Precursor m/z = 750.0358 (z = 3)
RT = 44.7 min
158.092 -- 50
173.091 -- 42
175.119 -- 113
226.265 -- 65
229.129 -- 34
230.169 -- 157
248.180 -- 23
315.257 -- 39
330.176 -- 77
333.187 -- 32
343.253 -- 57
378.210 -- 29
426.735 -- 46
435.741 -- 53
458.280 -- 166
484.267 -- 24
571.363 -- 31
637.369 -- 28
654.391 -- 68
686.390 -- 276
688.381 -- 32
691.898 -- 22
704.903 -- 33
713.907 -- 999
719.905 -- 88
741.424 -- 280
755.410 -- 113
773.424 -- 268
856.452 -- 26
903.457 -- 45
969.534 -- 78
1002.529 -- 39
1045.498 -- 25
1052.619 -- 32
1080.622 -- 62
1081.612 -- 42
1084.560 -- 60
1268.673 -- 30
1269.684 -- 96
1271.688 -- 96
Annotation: 175.119 [y(1)], 333.187 [y(3)], 688.381 [b(4)], 903.457 [b(6)], 1002.529 [b(7)], 158.092 [y(1)-NH3], 230.169 [whole tag]
Best match: (+229.16)-ELSESQVHMM(+15.99)AAAVADGTR
ID confidence: about even, 50%
Runners-up: (+229.16)-ELSESQVHM(+15.99)MAAAVADGTR, about even, 40%
Taxon: Homo sapiens; Observed mass: 2247.086 Da

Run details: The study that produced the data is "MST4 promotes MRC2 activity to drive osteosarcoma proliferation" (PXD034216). The biological material was derived from Homo sapiens. Experimental condition: strain: SaOS-2; material: osteosarcoma cells; tmt mix: MST4 overexpression and empty vector control, three replicates each. Cleaved with trypsin. Tandem mass spectra were obtained on Orbitrap Fusion by means of HCD fragmentation.